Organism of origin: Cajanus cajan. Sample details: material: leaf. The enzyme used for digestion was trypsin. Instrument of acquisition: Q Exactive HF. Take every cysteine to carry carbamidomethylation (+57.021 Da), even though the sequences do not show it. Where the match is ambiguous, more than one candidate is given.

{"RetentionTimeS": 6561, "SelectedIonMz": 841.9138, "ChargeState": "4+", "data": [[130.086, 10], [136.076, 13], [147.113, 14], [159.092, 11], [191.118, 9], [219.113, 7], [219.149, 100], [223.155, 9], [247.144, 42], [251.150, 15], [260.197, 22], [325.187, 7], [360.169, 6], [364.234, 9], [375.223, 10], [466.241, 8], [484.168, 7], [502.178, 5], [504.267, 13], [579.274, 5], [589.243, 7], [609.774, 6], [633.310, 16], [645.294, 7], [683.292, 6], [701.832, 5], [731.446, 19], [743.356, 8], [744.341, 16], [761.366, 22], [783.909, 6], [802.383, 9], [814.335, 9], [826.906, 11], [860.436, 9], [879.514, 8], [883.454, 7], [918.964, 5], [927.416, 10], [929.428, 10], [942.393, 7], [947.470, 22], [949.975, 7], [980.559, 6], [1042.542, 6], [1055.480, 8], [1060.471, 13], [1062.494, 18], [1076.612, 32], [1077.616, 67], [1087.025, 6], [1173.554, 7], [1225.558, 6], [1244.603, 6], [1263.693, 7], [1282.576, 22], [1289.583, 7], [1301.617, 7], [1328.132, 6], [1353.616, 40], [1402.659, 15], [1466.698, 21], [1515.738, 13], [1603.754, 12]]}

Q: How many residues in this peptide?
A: Number of residues: 30.

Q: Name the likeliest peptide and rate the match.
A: FVLSAGHGCMLQYALLHLAGYDSVQEEDLK - secure, 99%

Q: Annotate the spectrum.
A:
y1-NH3: 130.086
immonium Y: 136.076
y1: 147.113
a2: 219.149
internal LH-CO: 223.155
b2: 247.144
internal LH: 251.150
y2: 260.197
internal LLH: 364.234
y3: 375.223
internal QEED: 502.178
y4: 504.267
y5: 633.310
y6-H2O: 743.356
y6-NH3: 744.341
y6: 761.366
y14++: 802.383
y7: 860.436
b9: 929.428
y8: 947.470
b17++: 949.975
b10: 1060.471
y9: 1062.494
b11: 1173.554
y10: 1225.558
b23-NH3++: 1244.603
y11: 1282.576
b12: 1301.617
y12: 1353.616
y13: 1466.698
y14: 1603.754

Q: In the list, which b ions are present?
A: b2, b9, b10, b11, b12 and b17.